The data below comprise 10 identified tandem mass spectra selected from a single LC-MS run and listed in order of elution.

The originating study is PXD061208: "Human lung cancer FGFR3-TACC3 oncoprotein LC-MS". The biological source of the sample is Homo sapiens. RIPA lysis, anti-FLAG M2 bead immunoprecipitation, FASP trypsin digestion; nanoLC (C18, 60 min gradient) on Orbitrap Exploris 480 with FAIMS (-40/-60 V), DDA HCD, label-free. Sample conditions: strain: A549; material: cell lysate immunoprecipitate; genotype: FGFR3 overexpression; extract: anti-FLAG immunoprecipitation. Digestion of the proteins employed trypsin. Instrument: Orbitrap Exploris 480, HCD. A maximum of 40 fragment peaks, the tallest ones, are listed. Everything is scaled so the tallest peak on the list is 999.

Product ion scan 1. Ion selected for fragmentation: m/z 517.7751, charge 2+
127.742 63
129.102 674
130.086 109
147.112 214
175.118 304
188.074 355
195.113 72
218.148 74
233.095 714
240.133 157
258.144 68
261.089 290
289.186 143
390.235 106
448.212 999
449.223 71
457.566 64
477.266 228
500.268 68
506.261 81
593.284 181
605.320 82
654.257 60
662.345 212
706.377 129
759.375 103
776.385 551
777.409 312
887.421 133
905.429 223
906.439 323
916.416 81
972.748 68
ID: KEALSGAGSSK
Confidence: almost certain
Competing matches: none close
Calculated mass: 1033.5404 Da
Precursor error: -4.6 ppm
Taxon: Homo sapiens
What each peak is:
127.742 63 unknown
129.102 674 y(1)-H2O
130.086 109 y(1)-NH3
147.112 214 y(1)
175.118 304 unknown
188.074 355 unknown
195.113 72 unknown
218.148 74 unknown
233.095 714 unknown
240.133 157 b(2)-H2O
258.144 68 b(2)
261.089 290 unknown
289.186 143 unknown
390.235 106 unknown
448.212 999 unknown
449.223 71 unknown
457.566 64 unknown
477.266 228 unknown
500.268 68 unknown
506.261 81 y(6)
593.284 181 y(7)
605.320 82 unknown
654.257 60 unknown
662.345 212 unknown
706.377 129 y(8)
759.375 103 unknown
776.385 551 unknown
777.409 312 y(9)
887.421 133 unknown
905.429 223 unknown
906.439 323 y(10)
916.416 81 unknown
972.748 68 unknown
Probable second peptide in the scan: MENGQSTAAK/2 at m/z 518.74, with 218.148 [y(2)]; 261.089 [b(2)]; 289.186 [y(3)]; 390.235 [y(4)]; 477.266 [y(5)]; 605.320 [y(6)]; 662.345 [y(7)]; 776.385 [y(8)]; 905.429 [y(9)]

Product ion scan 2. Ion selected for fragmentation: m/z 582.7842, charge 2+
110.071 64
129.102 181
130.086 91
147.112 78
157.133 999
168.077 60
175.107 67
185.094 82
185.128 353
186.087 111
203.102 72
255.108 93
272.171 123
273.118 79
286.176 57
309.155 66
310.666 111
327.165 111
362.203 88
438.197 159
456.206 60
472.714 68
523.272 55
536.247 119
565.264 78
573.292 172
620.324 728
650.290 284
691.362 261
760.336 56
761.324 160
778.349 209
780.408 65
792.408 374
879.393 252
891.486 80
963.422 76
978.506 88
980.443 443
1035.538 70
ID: AITTQNC[+71.0371]NTK
Confidence: highly likely
Competing matches: none close
Taxon: Homo sapiens
What each peak is:
110.071 64 unknown
129.102 181 y(1)-H2O
130.086 91 y(1)-NH3
147.112 78 y(1)
157.133 999 a(2)
168.077 60 unknown
175.107 67 TT-CO internal
185.094 82 unknown
185.128 353 b(2)
186.087 111 unknown
203.102 72 TT internal
255.108 93 unknown
272.171 123 unknown
273.118 79 unknown
286.176 57 b(3)
309.155 66 unknown
310.666 111 unknown
327.165 111 unknown
362.203 88 y(3)
438.197 159 unknown
456.206 60 unknown
472.714 68 unknown
523.272 55 unknown
536.247 119 y(4)
565.264 78 unknown
573.292 172 unknown
620.324 728 unknown
650.290 284 y(5)
691.362 261 unknown
760.336 56 y(6)-H2O
761.324 160 y(6)-NH3
778.349 209 y(6)
780.408 65 unknown
792.408 374 unknown
879.393 252 y(7)
891.486 80 unknown
963.422 76 y(8)-NH3
978.506 88 unknown
980.443 443 y(8)
1035.538 70 unknown

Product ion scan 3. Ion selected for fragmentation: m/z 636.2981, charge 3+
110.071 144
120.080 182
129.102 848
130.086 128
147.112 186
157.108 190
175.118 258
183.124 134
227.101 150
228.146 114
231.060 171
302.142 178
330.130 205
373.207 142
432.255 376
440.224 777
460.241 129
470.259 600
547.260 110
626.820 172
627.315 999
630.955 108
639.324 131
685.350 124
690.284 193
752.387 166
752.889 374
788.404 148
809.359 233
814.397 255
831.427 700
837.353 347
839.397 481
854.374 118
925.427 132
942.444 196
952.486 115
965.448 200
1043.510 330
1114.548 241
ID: C[+71.0371]REETFKQESQPPEK
Confidence: highly likely
Competing matches: none close
Taxon: Homo sapiens
What each peak is:
110.071 144 unknown
120.080 182 imm. F
129.102 848 y(1)-H2O
130.086 128 y(1)-NH3
147.112 186 y(1)
157.108 190 unknown
175.118 258 unknown
183.124 134 unknown
227.101 150 unknown
228.146 114 unknown
231.060 171 unknown
302.142 178 unknown
330.130 205 unknown
373.207 142 y(3)
432.255 376 unknown
440.224 777 unknown
460.241 129 unknown
470.259 600 y(4)
547.260 110 b(8)^2
626.820 172 unknown
627.315 999 unknown
630.955 108 unknown
639.324 131 unknown
685.350 124 y(6)
690.284 193 b(5)
752.387 166 unknown
752.889 374 unknown
788.404 148 unknown
809.359 233 a(6)
814.397 255 y(7)
831.427 700 unknown
837.353 347 b(6)
839.397 481 unknown
854.374 118 unknown
925.427 132 y(8)-NH3
942.444 196 y(8)
952.486 115 unknown
965.448 200 b(7)
1043.510 330 unknown
1114.548 241 unknown
Probable second peptide in the scan: RAPDQAAEIGSR/2 at m/z 635.83, with 175.118 [y(1)]; 228.146 [b(2)]; 432.255 [y(4)]; 440.224 [b(4)]; 831.427 [y(8)]; 839.397 [b(8)]; 952.486 [b(9)]; 1043.510 [y(10)]; 1114.548 [y(11)]

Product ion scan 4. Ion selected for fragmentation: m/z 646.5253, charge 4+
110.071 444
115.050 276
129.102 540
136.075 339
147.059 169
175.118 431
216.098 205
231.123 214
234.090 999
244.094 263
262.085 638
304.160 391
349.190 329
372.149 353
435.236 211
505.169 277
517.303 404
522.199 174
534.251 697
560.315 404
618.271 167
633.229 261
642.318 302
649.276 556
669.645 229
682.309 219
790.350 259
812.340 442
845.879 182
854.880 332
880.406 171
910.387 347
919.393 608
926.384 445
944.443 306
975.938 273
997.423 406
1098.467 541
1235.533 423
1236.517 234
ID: SC[+71.0371]NEQIEESEKHTANYDTEER
Confidence: highly likely
Competing matches: none close
Taxon: Homo sapiens
What each peak is:
110.071 444 imm. H
115.050 276 unknown
129.102 540 unknown
136.075 339 imm. Y
147.059 169 unknown
175.118 431 y(1)
216.098 205 NE-CO internal
231.123 214 unknown
234.090 999 a(2)
244.094 263 NE internal
262.085 638 b(2)
304.160 391 y(2)
349.190 329 unknown
372.149 353 NEQ internal
435.236 211 unknown
505.169 277 b(4)
517.303 404 unknown
522.199 174 unknown
534.251 697 y(4)
560.315 404 unknown
618.271 167 y(10)^2
633.229 261 b(5)
642.318 302 unknown
649.276 556 y(5)
669.645 229 unknown
682.309 219 y(11)^2
790.350 259 y(13)^2
812.340 442 y(6)
845.879 182 unknown
854.880 332 y(14)^2
880.406 171 unknown
910.387 347 y(15)-H2O^2
919.393 608 y(15)^2
926.384 445 y(7)
944.443 306 unknown
975.938 273 y(16)^2
997.423 406 y(8)
1098.467 541 y(9)
1235.533 423 y(10)
1236.517 234 unknown

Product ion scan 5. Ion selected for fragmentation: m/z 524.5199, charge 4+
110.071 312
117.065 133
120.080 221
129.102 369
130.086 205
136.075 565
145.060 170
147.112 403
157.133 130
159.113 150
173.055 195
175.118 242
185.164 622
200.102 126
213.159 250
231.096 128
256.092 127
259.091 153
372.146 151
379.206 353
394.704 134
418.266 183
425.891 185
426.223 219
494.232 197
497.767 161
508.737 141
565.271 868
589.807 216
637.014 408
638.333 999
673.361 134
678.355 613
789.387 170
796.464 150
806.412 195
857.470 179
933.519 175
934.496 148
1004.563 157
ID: VLEEYSVPC[+71.0371]AHAAHVTGLK
Confidence: highly likely
Competing matches: none close
Taxon: Homo sapiens
What each peak is:
110.071 312 imm. H
117.065 133 unknown
120.080 221 unknown
129.102 369 y(1)-H2O
130.086 205 y(1)-NH3
136.075 565 imm. Y
145.060 170 unknown
147.112 403 y(1)
157.133 130 unknown
159.113 150 y(3)^2
173.055 195 unknown
175.118 242 unknown
185.164 622 a(2)
200.102 126 unknown
213.159 250 b(2)
231.096 128 EE-CO internal
256.092 127 unknown
259.091 153 EE internal
372.146 151 unknown
379.206 353 AAHV internal
394.704 134 unknown
418.266 183 y(4)
425.891 185 y(12)^3
426.223 219 y(12)^3 isotope
494.232 197 unknown
497.767 161 unknown
508.737 141 unknown
565.271 868 unknown
589.807 216 y(11)^2
637.014 408 unknown
638.333 999 y(12)^2
673.361 134 unknown
678.355 613 unknown
789.387 170 unknown
796.464 150 y(8)
806.412 195 unknown
857.470 179 unknown
933.519 175 y(9)
934.496 148 unknown
1004.563 157 y(10)

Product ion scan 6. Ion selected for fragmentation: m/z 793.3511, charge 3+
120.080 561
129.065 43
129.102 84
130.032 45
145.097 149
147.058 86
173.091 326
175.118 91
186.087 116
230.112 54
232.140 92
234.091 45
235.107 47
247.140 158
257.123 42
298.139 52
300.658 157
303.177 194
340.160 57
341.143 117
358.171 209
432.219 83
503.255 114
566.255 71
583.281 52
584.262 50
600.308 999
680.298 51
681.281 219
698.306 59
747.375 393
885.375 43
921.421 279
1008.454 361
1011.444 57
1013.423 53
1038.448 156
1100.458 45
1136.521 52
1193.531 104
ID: TAGQPEGGPGADFGQSC[+71.0371]FPAEAGR
Confidence: highly likely
Competing matches: none close
Taxon: Homo sapiens
What each peak is:
120.080 561 imm. F
129.065 43 AG internal
129.102 84 unknown
130.032 45 unknown
145.097 149 a(2)
147.058 86 unknown
173.091 326 b(2)
175.118 91 y(1)
186.087 116 GQ internal
230.112 54 b(3)
232.140 92 y(2)
234.091 45 unknown
235.107 47 unknown
247.140 158 unknown
257.123 42 AGQ internal
298.139 52 PAE internal
300.658 157 y(6)^2
303.177 194 y(3)
340.160 57 b(4)-H2O
341.143 117 b(4)-NH3
358.171 209 b(4)
432.219 83 y(4)
503.255 114 y(5)
566.255 71 b(6)-H2O
583.281 52 y(6)-NH3
584.262 50 b(6)
600.308 999 y(6)
680.298 51 b(8)-H2O
681.281 219 b(8)-NH3
698.306 59 b(8)
747.375 393 y(7)
885.375 43 unknown
921.421 279 y(8)
1008.454 361 y(9)
1011.444 57 unknown
1013.423 53 unknown
1038.448 156 b(12)
1100.458 45 unknown
1136.521 52 y(10)
1193.531 104 y(11)

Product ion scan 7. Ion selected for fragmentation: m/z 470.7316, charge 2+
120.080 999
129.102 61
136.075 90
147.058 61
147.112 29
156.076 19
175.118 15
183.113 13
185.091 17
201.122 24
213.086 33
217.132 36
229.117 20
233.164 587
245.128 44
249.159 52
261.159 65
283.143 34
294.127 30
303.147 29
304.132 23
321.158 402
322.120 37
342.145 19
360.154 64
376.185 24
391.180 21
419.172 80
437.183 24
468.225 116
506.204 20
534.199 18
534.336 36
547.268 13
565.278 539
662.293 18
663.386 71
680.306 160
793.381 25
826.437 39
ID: FIDPFC[+71.0371]K
Confidence: highly likely
Competing matches: none close
Taxon: Homo sapiens
What each peak is:
120.080 999 imm. F
129.102 61 y(1)-H2O
136.075 90 unknown
147.058 61 unknown
147.112 29 y(1)
156.076 19 unknown
175.118 15 unknown
183.113 13 unknown
185.091 17 DP-CO internal
201.122 24 ID-CO internal
213.086 33 DP internal
217.132 36 PF-CO internal
229.117 20 ID internal
233.164 587 a(2)
245.128 44 PF internal
249.159 52 unknown
261.159 65 b(2)
283.143 34 y(4)^2
294.127 30 FC[+71.0371]-CO internal
303.147 29 y(2)-H2O
304.132 23 y(2)-NH3
321.158 402 y(2)
322.120 37 FC[+71.0371] internal
342.145 19 unknown
360.154 64 DPF internal
376.185 24 b(3)
391.180 21 unknown
419.172 80 PFC[+71.0371] internal
437.183 24 unknown
468.225 116 y(3)
506.204 20 unknown
534.199 18 DPFC[+71.0371] internal
534.336 36 unknown
547.268 13 y(4)-H2O
565.278 539 y(4)
662.293 18 y(5)-H2O
663.386 71 unknown
680.306 160 y(5)
793.381 25 y(6)
826.437 39 unknown

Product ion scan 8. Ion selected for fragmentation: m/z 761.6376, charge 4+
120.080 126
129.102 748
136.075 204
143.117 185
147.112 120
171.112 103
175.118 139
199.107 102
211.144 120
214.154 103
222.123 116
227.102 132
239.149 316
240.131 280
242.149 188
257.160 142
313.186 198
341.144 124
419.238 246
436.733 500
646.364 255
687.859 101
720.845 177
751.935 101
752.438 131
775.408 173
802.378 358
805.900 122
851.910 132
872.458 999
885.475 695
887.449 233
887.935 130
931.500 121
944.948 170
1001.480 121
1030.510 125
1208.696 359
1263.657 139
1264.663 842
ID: AVPYQKFEAHPNDLYVEGLPENIPFR
Confidence: highly likely
Competing matches: none close
Calculated mass: 3042.5240 Da
Precursor error: -0.9 ppm
Taxon: Homo sapiens
What each peak is:
120.080 126 imm. F
129.102 748 unknown
136.075 204 imm. Y
143.117 185 a(2)
147.112 120 unknown
171.112 103 b(2)
175.118 139 y(1)
199.107 102 unknown
211.144 120 unknown
214.154 103 unknown
222.123 116 unknown
227.102 132 unknown
239.149 316 unknown
240.131 280 unknown
242.149 188 unknown
257.160 142 unknown
313.186 198 unknown
341.144 124 PEN internal
419.238 246 y(3)
436.733 500 y(7)^2
646.364 255 y(5)
687.859 101 unknown
720.845 177 unknown
751.935 101 unknown
752.438 131 unknown
775.408 173 y(6)
802.378 358 unknown
805.900 122 b(14)^2
851.910 132 unknown
872.458 999 y(7)
885.475 695 unknown
887.449 233 unknown
887.935 130 unknown
931.500 121 unknown
944.948 170 unknown
1001.480 121 b(17)^2
1030.510 125 unknown
1208.696 359 unknown
1263.657 139 unknown
1264.663 842 unknown

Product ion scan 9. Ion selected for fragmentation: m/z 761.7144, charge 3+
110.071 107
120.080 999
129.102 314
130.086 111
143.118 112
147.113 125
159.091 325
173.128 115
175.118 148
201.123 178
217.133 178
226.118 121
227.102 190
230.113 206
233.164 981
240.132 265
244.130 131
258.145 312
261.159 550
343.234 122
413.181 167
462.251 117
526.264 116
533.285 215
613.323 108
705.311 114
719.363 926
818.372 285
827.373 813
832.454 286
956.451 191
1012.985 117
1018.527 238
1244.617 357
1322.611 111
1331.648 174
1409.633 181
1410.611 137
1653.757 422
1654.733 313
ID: DKNPAAQQVSPEWIWAC[+71.0371]IR
Confidence: highly likely
Competing matches: none close
Taxon: Homo sapiens
What each peak is:
110.071 107 unknown
120.080 999 unknown
129.102 314 unknown
130.086 111 unknown
143.118 112 unknown
147.113 125 unknown
159.091 325 imm. W
173.128 115 unknown
175.118 148 y(1)
201.123 178 unknown
217.133 178 unknown
226.118 121 b(2)-H2O
227.102 190 b(2)-NH3
230.113 206 unknown
233.164 981 unknown
240.132 265 PAA internal
244.130 131 b(2)
258.145 312 unknown
261.159 550 unknown
343.234 122 unknown
413.181 167 PEW internal
462.251 117 y(3)
526.264 116 b(5)
533.285 215 y(4)
613.323 108 unknown
705.311 114 unknown
719.363 926 y(5)
818.372 285 unknown
827.373 813 unknown
832.454 286 y(6)
956.451 191 unknown
1012.985 117 unknown
1018.527 238 y(7)
1244.617 357 y(9)
1322.611 111 unknown
1331.648 174 y(10)
1409.633 181 unknown
1410.611 137 unknown
1653.757 422 unknown
1654.733 313 unknown

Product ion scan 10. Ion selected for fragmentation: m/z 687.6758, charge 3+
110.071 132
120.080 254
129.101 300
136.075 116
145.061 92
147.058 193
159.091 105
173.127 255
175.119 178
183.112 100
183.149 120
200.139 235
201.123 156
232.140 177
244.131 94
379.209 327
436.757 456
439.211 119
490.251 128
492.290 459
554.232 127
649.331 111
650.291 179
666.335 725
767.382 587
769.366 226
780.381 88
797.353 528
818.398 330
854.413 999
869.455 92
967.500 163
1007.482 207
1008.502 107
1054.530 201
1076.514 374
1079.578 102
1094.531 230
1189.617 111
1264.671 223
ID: SGVDGPHFPLSLSTC[+71.0371]LFGR
Confidence: highly likely
Competing matches: none close
Taxon: Homo sapiens
What each peak is:
110.071 132 imm. H
120.080 254 imm. F
129.101 300 unknown
136.075 116 unknown
145.061 92 b(2)
147.058 193 unknown
159.091 105 unknown
173.127 255 LS-CO internal
175.119 178 y(1)
183.112 100 LS-H2O internal
183.149 120 unknown
200.139 235 unknown
201.123 156 LS internal
232.140 177 y(2)
244.131 94 b(3)
379.209 327 y(3)
436.757 456 unknown
439.211 119 GPHF internal
490.251 128 unknown
492.290 459 y(4)
554.232 127 unknown
649.331 111 unknown
650.291 179 b(7)
666.335 725 y(5)
767.382 587 y(6)
769.366 226 a(8)
780.381 88 unknown
797.353 528 b(8)
818.398 330 unknown
854.413 999 y(7)
869.455 92 unknown
967.500 163 y(8)
1007.482 207 b(10)
1008.502 107 unknown
1054.530 201 y(9)
1076.514 374 b(11)-H2O
1079.578 102 unknown
1094.531 230 b(11)
1189.617 111 b(12)-H2O
1264.671 223 y(11)